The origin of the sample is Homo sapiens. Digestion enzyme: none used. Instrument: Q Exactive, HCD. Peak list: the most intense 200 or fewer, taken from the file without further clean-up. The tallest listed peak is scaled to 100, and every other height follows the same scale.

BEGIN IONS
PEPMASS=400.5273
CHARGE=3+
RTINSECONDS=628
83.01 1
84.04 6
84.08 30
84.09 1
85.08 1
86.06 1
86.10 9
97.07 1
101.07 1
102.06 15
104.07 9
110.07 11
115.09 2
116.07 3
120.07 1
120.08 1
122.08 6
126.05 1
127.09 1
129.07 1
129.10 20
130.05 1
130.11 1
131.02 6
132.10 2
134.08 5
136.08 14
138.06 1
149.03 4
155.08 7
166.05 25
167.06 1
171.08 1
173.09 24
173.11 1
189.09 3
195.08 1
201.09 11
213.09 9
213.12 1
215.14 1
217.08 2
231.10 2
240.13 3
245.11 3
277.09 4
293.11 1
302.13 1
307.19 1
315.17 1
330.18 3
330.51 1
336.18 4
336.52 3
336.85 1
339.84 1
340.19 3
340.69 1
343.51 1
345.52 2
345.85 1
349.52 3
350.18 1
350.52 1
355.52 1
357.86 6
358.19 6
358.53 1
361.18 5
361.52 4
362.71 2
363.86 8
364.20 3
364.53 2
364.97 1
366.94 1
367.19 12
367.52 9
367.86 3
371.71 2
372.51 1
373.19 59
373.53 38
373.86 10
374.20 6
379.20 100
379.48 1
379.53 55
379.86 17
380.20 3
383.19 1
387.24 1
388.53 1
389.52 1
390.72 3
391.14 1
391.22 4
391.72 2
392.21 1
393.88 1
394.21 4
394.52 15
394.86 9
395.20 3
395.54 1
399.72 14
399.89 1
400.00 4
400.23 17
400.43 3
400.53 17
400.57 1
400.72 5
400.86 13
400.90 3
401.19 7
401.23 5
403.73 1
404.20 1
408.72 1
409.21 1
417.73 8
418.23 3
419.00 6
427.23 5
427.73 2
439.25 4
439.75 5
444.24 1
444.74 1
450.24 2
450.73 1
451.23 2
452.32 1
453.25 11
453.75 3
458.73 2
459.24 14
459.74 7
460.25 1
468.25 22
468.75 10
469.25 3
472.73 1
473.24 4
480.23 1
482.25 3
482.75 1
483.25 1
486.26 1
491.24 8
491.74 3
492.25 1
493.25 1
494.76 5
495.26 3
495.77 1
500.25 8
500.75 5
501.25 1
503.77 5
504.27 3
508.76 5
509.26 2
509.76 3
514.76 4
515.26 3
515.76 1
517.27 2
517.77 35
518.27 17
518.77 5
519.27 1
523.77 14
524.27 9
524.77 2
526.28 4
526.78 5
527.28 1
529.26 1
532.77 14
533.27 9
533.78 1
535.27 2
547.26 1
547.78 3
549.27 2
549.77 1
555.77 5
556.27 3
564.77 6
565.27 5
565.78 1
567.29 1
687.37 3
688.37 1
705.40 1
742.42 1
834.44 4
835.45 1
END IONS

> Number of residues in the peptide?
9 amino acid residues.

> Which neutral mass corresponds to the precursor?
1198.560 Da, obtained as 3 × (m/z − 1.00728).

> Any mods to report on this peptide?
Yes. Present: oxidation on M9.

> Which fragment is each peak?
{"84.04": "E-H2O immonium", "84.08": "K-NH3 immonium", "85.08": "K-NH3 immonium M+1", "102.06": "E immonium", "136.08": "Y immonium", "166.05": "y_1", "167.06": "y_1 M+1", "173.09": "a_2", "201.09": "b_2", "231.10": "y_2-CH4SO", "277.09": "y_2-H2O", "307.19": "b_5^2+", "362.71": "b_6-H2O^2+", "371.71": "b_6^2+", "379.20": "precursor-CH4SO^3+", "379.53": "precursor-CH4SO^3+ M+1", "379.86": "precursor-CH4SO^3+ M+2", "380.20": "precursor-CH4SO^3+ M+3", "394.52": "precursor-H2O^3+", "394.86": "precursor-H2O^3+ M+1", "395.20": "precursor-H2O^3+ M+2", "400.53": "precursor^3+", "444.24": "b_7-H2O^2+", "444.74": "b_7-NH3^2+", "453.25": "b_7^2+", "453.75": "b_7^2+ M+1", "468.25": "y_7-CH4SO^2+", "468.75": "y_7-CH4SO^2+ M+1", "469.25": "y_7-CH4SO^2+ M+2", "491.24": "y_7-H2O^2+", "491.74": "y_7-H2O^2+ M+1", "500.25": "y_7^2+", "500.75": "y_7^2+ M+1", "501.25": "y_7^2+ M+2", "508.76": "b_8-H2O^2+", "517.77": "b_8^2+", "518.27": "b_8^2+ M+1", "518.77": "b_8^2+ M+2", "519.27": "b_8^2+ M+3", "532.77": "y_8-CH4SO^2+", "533.27": "y_8-CH4SO^2+ M+1", "533.78": "y_8-CH4SO^2+ M+2", "555.77": "y_8-H2O^2+", "556.27": "y_8-H2O^2+ M+1", "564.77": "y_8^2+", "565.27": "y_8^2+ M+1", "565.78": "y_8^2+ M+2", "742.42": "b_6"}

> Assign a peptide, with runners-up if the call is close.
#1 AEKRKEYEM(+15.99) (0.98)

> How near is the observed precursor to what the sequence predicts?
The calculated m/z equals 400.5290; accordingly, the error equals -4.3 ppm.

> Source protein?
DnaJ homolog subfamily C member 14 (DNAJC14, Q6Y2X3), residues 497 to 505.

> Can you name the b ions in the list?
b2, b5, b6, b7 and b8.

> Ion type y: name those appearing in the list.
y1, y7 and y8.